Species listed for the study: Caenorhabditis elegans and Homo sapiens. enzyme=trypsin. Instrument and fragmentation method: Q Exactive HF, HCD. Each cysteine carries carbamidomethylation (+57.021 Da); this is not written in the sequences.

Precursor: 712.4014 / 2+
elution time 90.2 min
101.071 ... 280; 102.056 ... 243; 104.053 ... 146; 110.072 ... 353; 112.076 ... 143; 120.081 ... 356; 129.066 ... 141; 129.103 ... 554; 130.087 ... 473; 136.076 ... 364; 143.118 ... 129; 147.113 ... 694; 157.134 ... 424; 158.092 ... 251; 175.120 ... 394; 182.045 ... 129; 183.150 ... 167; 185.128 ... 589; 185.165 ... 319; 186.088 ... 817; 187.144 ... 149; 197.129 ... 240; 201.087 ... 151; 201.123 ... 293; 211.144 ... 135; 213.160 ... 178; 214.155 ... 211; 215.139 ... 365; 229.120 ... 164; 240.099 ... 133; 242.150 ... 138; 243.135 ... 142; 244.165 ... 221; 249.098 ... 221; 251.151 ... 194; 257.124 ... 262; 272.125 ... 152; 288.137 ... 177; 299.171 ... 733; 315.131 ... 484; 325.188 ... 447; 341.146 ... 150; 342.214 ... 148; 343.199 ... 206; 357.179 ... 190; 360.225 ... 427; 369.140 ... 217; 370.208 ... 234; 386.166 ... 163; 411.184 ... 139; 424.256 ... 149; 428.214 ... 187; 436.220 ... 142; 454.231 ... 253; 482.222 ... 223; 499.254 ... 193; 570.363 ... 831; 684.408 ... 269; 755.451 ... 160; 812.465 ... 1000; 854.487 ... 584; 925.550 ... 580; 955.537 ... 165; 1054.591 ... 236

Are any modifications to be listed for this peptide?
Nope.

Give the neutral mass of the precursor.
1422.788 Da, which is the difference m/z − 1.00728 multiplied by 2.

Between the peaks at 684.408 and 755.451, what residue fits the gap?
The interval measures 71.043 and matches alanine (A), residue mass 71.037.

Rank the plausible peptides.
LANAEIGANPINVK
Certainty: near certain, 99%

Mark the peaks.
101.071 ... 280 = ?; 102.056 ... 243 = imm. E; 104.053 ... 146 = ?; 110.072 ... 353 = ?; 112.076 ... 143 = ?; 120.081 ... 356 = ?; 129.066 ... 141 = ?; 129.103 ... 554 = y1-18; 130.087 ... 473 = y1-17; 136.076 ... 364 = ?; 143.118 ... 129 = ?; 147.113 ... 694 = y1; 157.134 ... 424 = a2; 158.092 ... 251 = ?; 175.120 ... 394 = ?; 182.045 ... 129 = ?; 183.150 ... 167 = ?; 185.128 ... 589 = b2; 185.165 ... 319 = ?; 186.088 ... 817 = ?; 187.144 ... 149 = ?; 197.129 ... 240 = ?; 201.087 ... 151 = ?; 201.123 ... 293 = ?; 211.144 ... 135 = ?; 213.160 ... 178 = ?; 214.155 ... 211 = ?; 215.139 ... 365 = ?; 229.120 ... 164 = ?; 240.099 ... 133 = ?; 242.150 ... 138 = IGA internal; 243.135 ... 142 = ?; 244.165 ... 221 = ?; 249.098 ... 221 = ?; 251.151 ... 194 = ?; 257.124 ... 262 = ANA internal; 272.125 ... 152 = ?; 288.137 ... 177 = ?; 299.171 ... 733 = b3; 315.131 ... 484 = NAE internal; 325.188 ... 447 = NPI internal; 341.146 ... 150 = ?; 342.214 ... 148 = y3-18; 343.199 ... 206 = y3-17; 357.179 ... 190 = ?; 360.225 ... 427 = y3; 369.140 ... 217 = ?; 370.208 ... 234 = b4; 386.166 ... 163 = ANAE internal; 411.184 ... 139 = ?; 424.256 ... 149 = PINV internal; 428.214 ... 187 = NAEI internal; 436.220 ... 142 = ?; 454.231 ... 253 = ?; 482.222 ... 223 = b5-17; 499.254 ... 193 = b5; 570.363 ... 831 = y5; 684.408 ... 269 = y6; 755.451 ... 160 = y7; 812.465 ... 1000 = y8; 854.487 ... 584 = ?; 925.550 ... 580 = y9; 955.537 ... 165 = ?; 1054.591 ... 236 = y10